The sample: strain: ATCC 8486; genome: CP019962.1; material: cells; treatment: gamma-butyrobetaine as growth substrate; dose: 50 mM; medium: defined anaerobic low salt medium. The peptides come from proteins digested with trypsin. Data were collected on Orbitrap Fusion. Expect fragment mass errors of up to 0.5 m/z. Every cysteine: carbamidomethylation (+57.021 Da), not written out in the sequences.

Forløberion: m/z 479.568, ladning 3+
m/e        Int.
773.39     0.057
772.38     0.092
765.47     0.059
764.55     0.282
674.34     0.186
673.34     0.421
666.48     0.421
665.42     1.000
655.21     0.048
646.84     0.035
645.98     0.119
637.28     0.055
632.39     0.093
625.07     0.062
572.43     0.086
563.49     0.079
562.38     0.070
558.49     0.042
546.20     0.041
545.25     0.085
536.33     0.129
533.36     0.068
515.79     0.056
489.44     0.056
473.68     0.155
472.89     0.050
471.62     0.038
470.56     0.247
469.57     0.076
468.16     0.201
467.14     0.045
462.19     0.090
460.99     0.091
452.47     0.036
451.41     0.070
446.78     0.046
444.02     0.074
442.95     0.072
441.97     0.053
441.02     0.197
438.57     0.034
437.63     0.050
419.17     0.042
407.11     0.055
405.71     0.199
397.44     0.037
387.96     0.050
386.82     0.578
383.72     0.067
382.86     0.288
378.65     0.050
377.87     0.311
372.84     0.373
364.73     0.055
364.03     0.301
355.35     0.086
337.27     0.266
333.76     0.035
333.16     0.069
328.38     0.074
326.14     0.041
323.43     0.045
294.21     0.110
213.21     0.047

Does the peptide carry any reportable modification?
No, none.

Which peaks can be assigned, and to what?
294.21 -> y2, 536.33 -> y4, 665.42 -> y5, 764.55 -> y6, 382.86 -> y6 2+, 446.78 -> y7 2+, 545.25 -> b5, 673.34 -> b6, 337.27 -> b6 2+, 772.38 -> b7, 386.82 -> b7 2+, 515.79 -> b9 2+, 572.43 -> b10 2+, 377.87 -> b7-H2O 2+, 645.98 -> b11 2+ or y11-H2O 2+, 473.68 -> precursor-H2O 3+, 546.20 -> b5 isotope, 666.48 -> y5 isotope, 674.34 -> b6 isotope, 765.47 -> y6 isotope, 773.39 -> b7 isotope

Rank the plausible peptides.
1) KDEGDQVEEIFK (confidence 99%)